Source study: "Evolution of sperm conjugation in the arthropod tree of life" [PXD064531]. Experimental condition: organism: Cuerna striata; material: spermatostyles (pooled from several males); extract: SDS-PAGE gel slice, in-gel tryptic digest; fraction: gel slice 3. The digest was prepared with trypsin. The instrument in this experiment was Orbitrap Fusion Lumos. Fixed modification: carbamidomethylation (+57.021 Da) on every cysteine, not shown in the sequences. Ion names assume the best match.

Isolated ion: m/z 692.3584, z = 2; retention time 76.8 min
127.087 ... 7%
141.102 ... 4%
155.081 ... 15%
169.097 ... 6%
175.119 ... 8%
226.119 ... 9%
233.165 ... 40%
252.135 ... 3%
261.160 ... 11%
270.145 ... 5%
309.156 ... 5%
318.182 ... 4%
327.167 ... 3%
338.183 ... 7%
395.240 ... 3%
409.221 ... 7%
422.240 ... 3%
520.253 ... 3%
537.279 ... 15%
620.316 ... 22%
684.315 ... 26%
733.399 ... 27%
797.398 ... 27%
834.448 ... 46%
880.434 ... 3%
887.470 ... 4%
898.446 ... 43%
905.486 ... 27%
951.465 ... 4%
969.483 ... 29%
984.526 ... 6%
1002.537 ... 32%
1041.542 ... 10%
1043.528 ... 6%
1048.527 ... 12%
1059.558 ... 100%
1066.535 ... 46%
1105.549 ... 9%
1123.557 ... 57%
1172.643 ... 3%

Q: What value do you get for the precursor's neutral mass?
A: Evaluating 2 × (m/z − 1.00728) gives 1382.702 Da.

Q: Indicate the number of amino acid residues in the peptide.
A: 12 amino acid residues.

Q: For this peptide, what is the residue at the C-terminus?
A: Arginine, i.e. R.

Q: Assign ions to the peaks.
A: 175.119 y1 | 338.183 y2 | 409.221 y3 | 537.279 y4 | 684.315 y5 | 797.398 y6 | 898.446 y7 | 969.483 y8 | 1066.535 y9 | 1123.557 y10 | 261.160 b2 | 318.182 b3 | 520.253 y4-NH3 | 620.316 y5-CH4SO | 733.399 y6-CH4SO | 834.448 y7-CH4SO | 880.434 y7-H2O | 905.486 y8-CH4SO | 951.465 y8-H2O | 1002.537 y9-CH4SO | 1048.527 y9-H2O | 1059.558 y10-CH4SO | 1105.549 y10-H2O | 1172.643 y11-CH4SO | 233.165 a2 | 127.087 int. GP-CO | 141.102 int. PA-CO | 155.081 int. GP | 169.097 int. PA | 226.119 int. GPA | 252.135 int. PAT-H2O | 270.145 int. PAT | 327.167 int. GPAT

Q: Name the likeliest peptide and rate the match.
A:
- FLGPATLM[Oxidation]QAYR 99%

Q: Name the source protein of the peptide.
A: Succinate dehydrogenase [ubiquinone] iron-sulfur subunit, mitochondrial (g.18383, A0A1B6GN00, Cuerna arida), residues 169 to 180 (not unique: other genes encoding it, 1).

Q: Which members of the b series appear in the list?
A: b2 and b3.